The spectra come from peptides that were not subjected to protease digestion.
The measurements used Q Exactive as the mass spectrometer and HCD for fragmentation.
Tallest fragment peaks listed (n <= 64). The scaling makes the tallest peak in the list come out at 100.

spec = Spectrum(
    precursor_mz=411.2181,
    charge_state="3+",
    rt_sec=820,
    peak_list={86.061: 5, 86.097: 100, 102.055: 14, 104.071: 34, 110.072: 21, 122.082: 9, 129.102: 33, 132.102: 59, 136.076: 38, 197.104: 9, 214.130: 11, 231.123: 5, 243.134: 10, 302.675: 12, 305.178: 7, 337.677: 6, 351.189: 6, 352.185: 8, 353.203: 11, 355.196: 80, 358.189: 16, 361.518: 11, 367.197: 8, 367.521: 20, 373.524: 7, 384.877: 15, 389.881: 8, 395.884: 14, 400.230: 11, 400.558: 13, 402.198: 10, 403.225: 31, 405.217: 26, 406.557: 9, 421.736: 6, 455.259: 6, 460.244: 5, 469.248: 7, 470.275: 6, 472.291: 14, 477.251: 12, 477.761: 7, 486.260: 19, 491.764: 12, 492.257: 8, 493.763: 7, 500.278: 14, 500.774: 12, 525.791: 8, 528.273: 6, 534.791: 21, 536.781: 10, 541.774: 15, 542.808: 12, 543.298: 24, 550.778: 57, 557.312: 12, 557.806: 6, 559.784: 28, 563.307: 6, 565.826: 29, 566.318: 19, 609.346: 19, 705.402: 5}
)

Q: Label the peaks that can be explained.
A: 132.10: y1 +L, 470.28: y7 2+, 534.79: y8 2+ +E, 705.40: b5, 353.20: b5 2+, 421.74: b6 2+ +H, 486.26: b7 2+ +E, 550.78: b8 2+ +E, 243.13: y2-H2O, 525.79: y8-H2O 2+, 477.25: b7-H2O 2+, 541.77: b8-H2O 2+, 405.22: precursor-H2O 3+, 86.10: imm(L/I), 102.06: imm(E), 110.07: imm(H), 136.08: imm(Y)

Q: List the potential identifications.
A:
* YERKKHEEL (confident, 99%)

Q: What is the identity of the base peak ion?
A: What appears at m/z 86.097 is imm(L/I), namely the immonium ion of leucine or isoleucine.